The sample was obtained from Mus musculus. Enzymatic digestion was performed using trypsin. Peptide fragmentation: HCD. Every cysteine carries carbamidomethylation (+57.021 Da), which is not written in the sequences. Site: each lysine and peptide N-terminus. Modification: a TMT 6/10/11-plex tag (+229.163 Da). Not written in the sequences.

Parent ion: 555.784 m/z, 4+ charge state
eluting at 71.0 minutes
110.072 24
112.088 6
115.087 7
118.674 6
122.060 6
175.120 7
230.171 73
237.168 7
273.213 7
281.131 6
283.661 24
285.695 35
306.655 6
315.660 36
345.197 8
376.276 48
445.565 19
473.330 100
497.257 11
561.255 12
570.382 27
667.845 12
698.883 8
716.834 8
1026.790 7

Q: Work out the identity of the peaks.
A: y1 +K at 376.276; y2 +P at 473.330; y2 2+ at 237.168; y3 +P at 570.382; y3 2+ at 285.695; b1 +D at 345.197; b8 2+ at 716.834; b3-H3PO4 at 561.255; b8-H3PO4 2+ at 667.845; cleaved tag at 230.171

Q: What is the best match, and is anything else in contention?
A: DM[Oxidation]S[Phospho]PFKGDM[Oxidation]APPK
Probability: 0.99
Alternatives: nothing close

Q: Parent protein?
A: Capping protein inhibiting regulator of actin like (Cracdl, E9Q3M9), residues 631 to 643.

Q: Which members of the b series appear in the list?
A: b1 and b8.

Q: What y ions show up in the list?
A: y1, y2 and y3.